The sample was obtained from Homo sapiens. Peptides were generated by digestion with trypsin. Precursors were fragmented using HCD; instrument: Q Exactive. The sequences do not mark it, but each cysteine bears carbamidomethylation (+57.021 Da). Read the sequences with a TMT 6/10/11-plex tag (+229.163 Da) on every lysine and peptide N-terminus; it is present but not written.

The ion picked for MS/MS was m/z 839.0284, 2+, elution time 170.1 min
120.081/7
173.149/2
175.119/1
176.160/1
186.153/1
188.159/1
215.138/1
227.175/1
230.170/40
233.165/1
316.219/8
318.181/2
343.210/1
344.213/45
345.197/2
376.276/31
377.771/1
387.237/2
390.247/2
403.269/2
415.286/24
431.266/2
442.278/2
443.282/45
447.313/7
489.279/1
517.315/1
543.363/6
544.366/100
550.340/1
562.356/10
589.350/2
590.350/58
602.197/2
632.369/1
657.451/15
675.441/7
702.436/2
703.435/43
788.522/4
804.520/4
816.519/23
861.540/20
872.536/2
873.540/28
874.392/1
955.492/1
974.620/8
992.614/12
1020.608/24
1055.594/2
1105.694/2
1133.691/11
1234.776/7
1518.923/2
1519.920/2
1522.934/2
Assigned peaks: imm(F) (120.081), int. LL (227.175), whole tag (230.170), a1 (316.219), int. LGF (318.181), b1 (344.213), y1 (376.276), a2 (415.286), int. FLLG (431.266), b2 (443.282), y2 (447.313), y3 (544.366), a3 (562.356), b3 (590.350), y4 (657.451), a4 (675.441), b4 (703.435), a5 (788.522), y5 (804.520), b5 (816.519), y6 (861.540), b6 (873.540), y7 (974.620), a7 (992.614), b7 (1020.608), a8 (1105.694), b8 (1133.691), y9 (1234.776)
Peptide call: NVFLLGFIPAK (confidence 99%)
Mods: only the fixed ones
Share of listed intensity explained: 92%
Bonds covered: 10 of 10
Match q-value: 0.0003
Protein: Regulator of nonsense transcripts 1 (UPF1, Q92900)
Organism: Homo sapiens
Order taken from the database: none